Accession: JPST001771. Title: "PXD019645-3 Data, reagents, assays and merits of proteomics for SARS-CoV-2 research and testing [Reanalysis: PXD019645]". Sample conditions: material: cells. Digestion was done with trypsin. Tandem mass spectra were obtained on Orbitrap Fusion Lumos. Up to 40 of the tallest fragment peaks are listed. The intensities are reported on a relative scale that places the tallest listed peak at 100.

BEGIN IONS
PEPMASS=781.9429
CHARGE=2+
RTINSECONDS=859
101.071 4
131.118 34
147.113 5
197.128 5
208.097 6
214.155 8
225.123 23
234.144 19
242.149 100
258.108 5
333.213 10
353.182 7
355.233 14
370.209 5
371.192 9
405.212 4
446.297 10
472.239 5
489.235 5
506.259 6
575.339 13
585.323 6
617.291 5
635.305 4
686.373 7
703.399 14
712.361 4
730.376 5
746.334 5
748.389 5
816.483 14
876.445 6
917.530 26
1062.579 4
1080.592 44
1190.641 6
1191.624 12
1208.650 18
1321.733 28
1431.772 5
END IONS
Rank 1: LQLQYTLQELVSK (confidence 0.99)
Backbone bonds with an ion: 11 of 12 | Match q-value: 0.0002 | Neutral mass: 1561.871 Da
Fragment matches:
  101.071 Q immonium
  147.113 y1
  214.155 a2
  225.123 b2-NH3
  234.144 y2
  242.149 b2
  258.108 internal-QE
  333.213 y3
  353.182 internal-LQE-H2O
  355.233 b3
  370.209 internal-QLQ
  371.192 internal-LQE
  405.212 internal-LQY
  446.297 y4
  472.239 internal-TLQE
  506.259 internal-LQYT
  575.339 y5
  686.373 y6-NH3
  703.399 y6
  730.376 b6-NH3
  816.483 y7
  917.530 y8
  1062.579 y9-H2O
  1080.592 y9
  1190.641 y10-H2O
  1191.624 y10-NH3
  1208.650 y10
  1321.733 y11
  1431.772 y12-H2O